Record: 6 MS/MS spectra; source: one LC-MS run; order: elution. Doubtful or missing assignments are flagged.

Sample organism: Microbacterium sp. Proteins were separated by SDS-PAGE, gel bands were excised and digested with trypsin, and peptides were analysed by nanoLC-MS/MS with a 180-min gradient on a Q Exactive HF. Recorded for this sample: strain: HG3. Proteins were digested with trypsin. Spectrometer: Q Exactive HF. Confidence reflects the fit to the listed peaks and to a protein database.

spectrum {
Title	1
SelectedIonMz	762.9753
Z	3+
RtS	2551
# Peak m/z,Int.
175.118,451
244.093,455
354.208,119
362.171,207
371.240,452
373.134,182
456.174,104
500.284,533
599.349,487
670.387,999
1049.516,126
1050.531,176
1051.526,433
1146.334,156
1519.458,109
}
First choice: NEEPGDADDDDDDDVAVEPVR
Posterior probability: 0.90
Identified fragments: y1 = 175.118 | b2 = 244.093 | y3 = 371.240 | b3 = 373.134 | internal PGDAD = 456.174 | y4 = 500.284 | y5 = 599.349 | y6 = 670.387

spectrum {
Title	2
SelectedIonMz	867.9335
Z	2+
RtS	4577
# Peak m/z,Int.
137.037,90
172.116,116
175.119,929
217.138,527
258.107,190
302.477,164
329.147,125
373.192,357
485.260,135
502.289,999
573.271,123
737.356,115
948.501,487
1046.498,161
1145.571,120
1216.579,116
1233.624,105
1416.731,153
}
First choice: MLQEAVDALFDNGRR
Posterior probability: 0.90
Identified fragments: y1 = 175.119 | a2 = 217.138 | internal QE = 258.107 | internal QEA = 329.147 | b3 = 373.192 | y4-NH3 = 485.260 | y4 = 502.289 | b5 = 573.271 | y13-NH3 2+ = 737.356 | y8 = 948.501 | y9-NH3 = 1046.498 | y10-NH3 = 1145.571 | y11 = 1233.624

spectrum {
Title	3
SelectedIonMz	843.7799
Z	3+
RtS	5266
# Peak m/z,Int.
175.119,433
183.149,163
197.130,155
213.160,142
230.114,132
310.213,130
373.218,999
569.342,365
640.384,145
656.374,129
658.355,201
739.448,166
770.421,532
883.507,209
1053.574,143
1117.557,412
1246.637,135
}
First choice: MAKPVIVATQMLESM(ox)INSPVPTR
Posterior probability: 0.80
Not ruled out: MAKPVIVATQM(ox)LESMINSPVPTR (prob. 0.05)
Localization is not certain.
Identified fragments for the first candidate: y1 = 175.119 | internal PV = 197.130 | internal VI = 213.160 | internal TQ = 230.114 | internal PVI = 310.213 | y3 = 373.218 | y5 = 569.342 | b6 = 640.384 | y6 = 656.374 | b7 = 739.448 | y7 = 770.421 | y8 = 883.507 | y10-CH4SO = 1053.574 | y10 = 1117.557

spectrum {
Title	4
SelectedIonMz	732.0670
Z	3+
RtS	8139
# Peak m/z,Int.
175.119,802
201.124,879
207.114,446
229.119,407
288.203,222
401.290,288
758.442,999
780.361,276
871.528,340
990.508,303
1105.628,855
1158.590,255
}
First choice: DITAGGHGAPLVSFLDELLLR
Posterior probability: 0.90
Identified fragments: y1 = 175.119 | a2 = 201.124 | b2 = 229.119 | y2 = 288.203 | y3 = 401.290 | y6 = 758.442 | b9 = 780.361 | y7 = 871.528 | b11 = 990.508 | y9 = 1105.628 | b13-H2O = 1158.590

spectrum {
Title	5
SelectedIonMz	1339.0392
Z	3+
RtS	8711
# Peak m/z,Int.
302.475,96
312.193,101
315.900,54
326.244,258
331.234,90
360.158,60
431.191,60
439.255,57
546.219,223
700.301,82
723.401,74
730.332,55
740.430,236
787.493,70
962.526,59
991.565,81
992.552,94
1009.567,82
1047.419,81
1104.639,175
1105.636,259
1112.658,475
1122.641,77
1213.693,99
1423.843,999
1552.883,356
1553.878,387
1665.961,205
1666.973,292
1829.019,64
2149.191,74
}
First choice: VILVNSNPATIMTDPDFADATYIEPITPEVIETIIAK
Posterior probability: 0.90
Identified fragments: internal PIT = 312.193 | b3 = 326.244 | y3 = 331.234 | internal PDF = 360.158 | internal PDFA = 431.191 | internal PEVI = 439.255 | internal PDFAD = 546.219 | b7-NH3 = 723.401 | b7 = 740.430 | y7 = 787.493 | b10-H2O = 991.565 | b10-NH3 = 992.552 | b10 = 1009.567 | b11-H2O = 1104.639 | b11-NH3 = 1105.636 | y10 = 1112.658 | b11 = 1122.641 | y11 = 1213.693 | y13 = 1423.843 | y14 = 1552.883 | y14 M+1 = 1553.878 | y15 = 1665.961 | y15 M+1 = 1666.973 | y16 = 1829.019

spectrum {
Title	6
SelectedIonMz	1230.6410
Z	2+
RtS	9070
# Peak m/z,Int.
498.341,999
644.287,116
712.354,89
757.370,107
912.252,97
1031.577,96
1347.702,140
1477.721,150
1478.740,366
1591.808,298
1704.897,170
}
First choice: ALAADSDILLMDEAFSALDPLIR
Posterior probability: 0.60
Identified fragments: y4 = 498.341 | b7 = 644.287 | b8 = 757.370 | y9 = 1031.577 | y13 = 1477.721